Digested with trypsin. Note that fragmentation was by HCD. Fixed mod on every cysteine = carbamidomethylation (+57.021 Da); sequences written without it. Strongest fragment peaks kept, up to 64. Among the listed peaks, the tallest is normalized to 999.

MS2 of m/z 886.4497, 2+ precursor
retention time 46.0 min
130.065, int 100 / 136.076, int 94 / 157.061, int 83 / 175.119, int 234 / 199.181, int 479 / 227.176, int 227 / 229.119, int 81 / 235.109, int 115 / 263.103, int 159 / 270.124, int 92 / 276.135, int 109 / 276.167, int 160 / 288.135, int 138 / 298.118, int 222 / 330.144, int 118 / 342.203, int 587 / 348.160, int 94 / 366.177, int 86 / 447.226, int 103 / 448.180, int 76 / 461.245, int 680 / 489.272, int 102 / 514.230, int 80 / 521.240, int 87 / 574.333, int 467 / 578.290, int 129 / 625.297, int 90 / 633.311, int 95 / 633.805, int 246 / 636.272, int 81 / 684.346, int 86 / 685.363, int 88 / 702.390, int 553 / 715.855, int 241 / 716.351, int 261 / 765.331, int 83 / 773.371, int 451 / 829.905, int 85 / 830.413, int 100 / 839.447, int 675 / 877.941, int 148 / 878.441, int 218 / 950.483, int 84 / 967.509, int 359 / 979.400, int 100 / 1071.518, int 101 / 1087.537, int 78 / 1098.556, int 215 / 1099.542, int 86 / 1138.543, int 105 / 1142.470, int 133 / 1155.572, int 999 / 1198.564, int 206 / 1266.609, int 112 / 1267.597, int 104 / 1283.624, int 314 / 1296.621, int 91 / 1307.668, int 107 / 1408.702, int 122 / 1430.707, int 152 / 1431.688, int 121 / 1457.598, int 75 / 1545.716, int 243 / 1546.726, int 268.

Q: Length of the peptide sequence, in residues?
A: It has 15 residues.

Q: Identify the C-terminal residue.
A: Arginine, symbol R.

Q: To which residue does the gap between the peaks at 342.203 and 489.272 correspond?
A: The spacing of 147.069 matches phenylalanine (F), whose residue mass is 147.068.

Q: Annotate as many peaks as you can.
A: {"y1 +R": 175.12, "y2 +T": 276.17, "y4 +GQ": 461.25, "y5 +I": 574.33, "y6 +Q": 702.39, "y7 +H": 839.45, "y8 +Q": 967.51, "y9 +M": 1098.56, "y10 +G": 1155.57, "y10++": 578.29, "y11 +Q": 1283.62, "y12 +F": 1430.71, "y12++": 715.86, "y13 +D": 1545.72, "y13++": 773.37, "y14++ +I": 829.91, "b2 +LI": 227.18, "b3 +D": 342.20, "b4 +F": 489.27, "b10": 1198.56, "y6-NH3": 685.36, "y8-NH3": 950.48, "y10-NH3": 1138.54, "y11-NH3": 1266.61, "y11-H2O++": 633.31, "y11-NH3++": 633.81, "a2": 199.18, "precursor-NH3++": 877.94, "internal-ID": 229.12, "internal-DF-CO": 235.11, "internal-DF": 263.10, "internal-FQ": 276.14, "internal-DFQG": 448.18, "y12++ 13C": 716.35, "y14++ 13C": 830.41, "precursor-NH3++ 13C": 878.44, "y13 13C": 1546.73}

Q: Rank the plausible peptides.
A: LIDFQGMQHQIGQTR
Reliability: 99%

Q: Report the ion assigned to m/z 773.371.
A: You are looking at y13++ at m/z 773.371, which corresponds to the last 13 residues (DFQGMQHQIGQTR), charge 2+.

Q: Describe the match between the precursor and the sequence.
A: The calculated m/z comes out at 886.4490, for an error of +0.7 ppm.

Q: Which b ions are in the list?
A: b2, b3, b4 and b10.